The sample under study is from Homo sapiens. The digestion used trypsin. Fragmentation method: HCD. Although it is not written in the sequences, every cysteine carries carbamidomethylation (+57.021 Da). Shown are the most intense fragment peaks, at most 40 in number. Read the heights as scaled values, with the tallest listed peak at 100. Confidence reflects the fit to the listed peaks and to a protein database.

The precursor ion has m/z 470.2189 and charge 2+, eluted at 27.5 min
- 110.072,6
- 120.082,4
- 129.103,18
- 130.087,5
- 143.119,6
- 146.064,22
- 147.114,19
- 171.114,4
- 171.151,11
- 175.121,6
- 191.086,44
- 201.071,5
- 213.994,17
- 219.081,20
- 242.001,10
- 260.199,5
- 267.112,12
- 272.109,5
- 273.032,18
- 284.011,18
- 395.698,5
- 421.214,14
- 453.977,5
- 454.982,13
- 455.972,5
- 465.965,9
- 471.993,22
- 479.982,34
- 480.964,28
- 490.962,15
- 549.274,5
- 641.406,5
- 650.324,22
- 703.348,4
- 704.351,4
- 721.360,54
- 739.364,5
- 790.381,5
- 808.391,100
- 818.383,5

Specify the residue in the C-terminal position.
Lysine (K).

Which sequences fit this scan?
1. MSATQ(deam)CLK (0.99)

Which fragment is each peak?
{"y1": 147.114, "y2": 260.199, "y4": 549.274, "y5": 650.324, "y6": 721.360, "y7": 808.391, "b2": 219.081, "y1-H2O": 129.103, "y1-NH3": 130.087, "y6-H2O": 703.348, "y7-H2O": 790.381, "y7-H2O(2+)": 395.698, "b2-H2O": 201.071, "b3-H2O": 272.109, "a2": 191.086}